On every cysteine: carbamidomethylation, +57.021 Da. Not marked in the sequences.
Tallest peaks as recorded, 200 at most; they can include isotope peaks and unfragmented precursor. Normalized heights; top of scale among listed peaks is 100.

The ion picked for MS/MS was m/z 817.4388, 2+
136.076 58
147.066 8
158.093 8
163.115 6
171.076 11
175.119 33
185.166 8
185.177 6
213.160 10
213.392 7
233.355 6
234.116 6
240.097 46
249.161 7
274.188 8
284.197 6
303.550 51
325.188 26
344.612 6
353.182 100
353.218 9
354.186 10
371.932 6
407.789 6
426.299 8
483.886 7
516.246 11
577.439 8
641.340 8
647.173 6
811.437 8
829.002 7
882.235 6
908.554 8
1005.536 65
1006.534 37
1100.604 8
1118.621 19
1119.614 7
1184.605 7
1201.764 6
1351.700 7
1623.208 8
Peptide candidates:
- (pyro)-QQLYIGSTSTVAQVR - 90%
Mods: cyclisation to pyroglutamate on the N-terminus
Calculated monoisotopic mass: 1632.8471 Da
Precursor error: +9.7 ppm
Organism: Equus caballus
Precursor neutral mass: 1632.863 Da
Stretches of unproven order: Q1-Q2, G6-Q13
Interpreted peaks:
136.076: imm Y
158.093: y(1)-NH3+
175.119: y(1)+
240.097: b(2)+
274.188: y(2)+
325.188: a(3)+
353.182: b(3)+
354.186: b(3)+ isotope
516.246: b(4)+
641.340: y(12)++
1005.536: y(10)+
1006.534: y(10)+ isotope
1100.604: y(11)-H2O+
1118.621: y(11)+

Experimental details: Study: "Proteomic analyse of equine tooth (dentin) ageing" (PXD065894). The analysed material came from Equus caballus. The sample: material: dentin. The peptides result from digestion with trypsin. Measurements were performed with Q Exactive HF as the instrument.